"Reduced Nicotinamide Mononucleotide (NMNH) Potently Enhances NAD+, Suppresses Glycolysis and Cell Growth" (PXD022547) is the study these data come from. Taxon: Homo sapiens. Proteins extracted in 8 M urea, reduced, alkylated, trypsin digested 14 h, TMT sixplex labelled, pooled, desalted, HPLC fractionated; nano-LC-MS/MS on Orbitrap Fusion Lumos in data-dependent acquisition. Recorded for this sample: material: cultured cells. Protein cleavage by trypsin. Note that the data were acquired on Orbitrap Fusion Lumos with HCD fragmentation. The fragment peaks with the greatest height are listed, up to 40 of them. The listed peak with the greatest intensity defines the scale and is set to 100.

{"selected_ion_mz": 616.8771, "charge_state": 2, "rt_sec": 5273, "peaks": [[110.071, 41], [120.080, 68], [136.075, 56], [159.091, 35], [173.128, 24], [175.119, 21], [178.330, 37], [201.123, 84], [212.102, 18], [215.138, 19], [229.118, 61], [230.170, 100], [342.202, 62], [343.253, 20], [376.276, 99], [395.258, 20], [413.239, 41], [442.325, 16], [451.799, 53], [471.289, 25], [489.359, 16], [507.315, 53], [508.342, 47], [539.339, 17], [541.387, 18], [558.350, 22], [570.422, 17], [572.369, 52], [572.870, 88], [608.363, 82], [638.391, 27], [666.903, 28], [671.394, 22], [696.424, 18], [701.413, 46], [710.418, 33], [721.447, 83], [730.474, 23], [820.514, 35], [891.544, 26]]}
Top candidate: DILAVLTMK[TMT6plex] 0.99
Modifications: a TMT 6/10/11-plex tag on K9
Elemental formula: C53[13C]4H102N11[15N]O15S
Theoretical neutral mass: 1231.7413 Da
Matched intensity: 44%
Backbone bonds with an ion: 7 of 8
Organism: Homo sapiens
Measured neutral mass: 1231.740 Da
Assignments:
* 201.123 = a2
* 229.118 = b2
* 230.170 = tag ion
* 342.202 = b3
* 376.276 = y1
* 413.239 = b4
* 507.315 = y2
* 608.363 = y3
* 721.447 = y4
* 820.514 = y5
* 891.544 = y6